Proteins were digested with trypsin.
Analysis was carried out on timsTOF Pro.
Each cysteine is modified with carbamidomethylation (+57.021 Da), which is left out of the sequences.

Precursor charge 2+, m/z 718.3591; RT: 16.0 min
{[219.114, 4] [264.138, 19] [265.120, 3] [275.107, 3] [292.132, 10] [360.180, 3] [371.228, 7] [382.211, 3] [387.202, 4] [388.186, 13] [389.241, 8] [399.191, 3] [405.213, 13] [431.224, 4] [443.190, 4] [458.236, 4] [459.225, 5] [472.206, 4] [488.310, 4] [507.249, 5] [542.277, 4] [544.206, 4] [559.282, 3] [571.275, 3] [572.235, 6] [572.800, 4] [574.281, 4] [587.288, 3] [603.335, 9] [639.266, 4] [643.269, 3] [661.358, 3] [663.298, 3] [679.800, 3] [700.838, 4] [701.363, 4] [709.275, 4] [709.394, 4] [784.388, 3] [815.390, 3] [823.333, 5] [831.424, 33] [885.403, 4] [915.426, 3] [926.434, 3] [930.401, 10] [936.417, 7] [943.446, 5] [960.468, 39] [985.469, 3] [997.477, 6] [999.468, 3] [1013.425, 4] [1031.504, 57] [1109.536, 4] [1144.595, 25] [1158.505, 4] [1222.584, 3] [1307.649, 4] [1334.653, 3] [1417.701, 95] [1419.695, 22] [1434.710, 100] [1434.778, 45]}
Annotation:
m/z 389.241: y3
m/z 488.310: y4
m/z 603.335: y5
m/z 831.424: y7
m/z 960.468: y8
m/z 1031.504: y9
m/z 1144.595: y10
m/z 572.800: y10^2
m/z 1307.649: y11
m/z 292.132: b2
m/z 405.213: b3
m/z 371.228: y3-H2O
m/z 943.446: y8-NH3
m/z 507.249: y9-H2O^2
m/z 275.107: b2-NH3
m/z 387.202: b3-H2O
m/z 388.186: b3-NH3
m/z 458.236: b4-H2O
m/z 459.225: b4-NH3
m/z 587.288: b5-H2O
m/z 930.401: b8-H2O
m/z 1158.505: b10-H2O
m/z 264.138: a2
m/z 443.190: int(NNDV)
Top hit: QYIAENNDVEIK
How sure: confident, 99%
Modifications: none
Precursor mass error: +3.2 ppm
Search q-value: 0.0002
Organism: Plasmodium berghei
Precursor neutral mass: 1434.704 Da
Order not fixed by the main ion series: E10-K12